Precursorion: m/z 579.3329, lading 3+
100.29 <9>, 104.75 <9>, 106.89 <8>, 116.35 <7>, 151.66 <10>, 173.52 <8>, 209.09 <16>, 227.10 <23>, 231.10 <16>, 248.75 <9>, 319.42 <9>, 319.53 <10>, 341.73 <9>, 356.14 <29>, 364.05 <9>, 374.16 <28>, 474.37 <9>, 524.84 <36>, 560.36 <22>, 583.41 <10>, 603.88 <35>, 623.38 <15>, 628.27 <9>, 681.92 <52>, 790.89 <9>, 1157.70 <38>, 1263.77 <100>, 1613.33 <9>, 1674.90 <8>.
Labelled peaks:
ion	m/z
b(2)-18	227.10
int TE	231.10
b(3)-18	356.14
b(3)	374.16
y(5)^2	524.84
y(6)^2	560.36
y(7)^2	603.88
y(8)-18^2	623.38
y(9)^2	681.92
y(8)	1263.77
Putative IDs:
- (+42.01)-TTEVGSASEVK(+229.16)K(+229.16)	90%
Modified residues: acetylation on the N-terminus, a TMT 6/10/11-plex tag on K11 and a TMT 6/10/11-plex tag on K12; Elemental formula: C69[13C]8H132N16[15N]2O26; Matched intensity: 63%; Cleavages seen: 5 of 11; Source protein: Band 4.1-like protein 2 (Epb41l2, O70318); Residues: 2-13; Neutral mass: 1734.977 Da; Order not shown by the fragments: T1-E3, S8-K12

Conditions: Sample species: Mus musculus. Conditions of this sample: material: brain myelin; mixed conditions: wild type and FA2H knockout at 6, 13 and 17 months. For digestion, trypsin was used. Run on LTQ Orbitrap Velos. These are deconvoluted peaks, so an ion of higher charge, the precursor included, can appear at its 1+ m/z.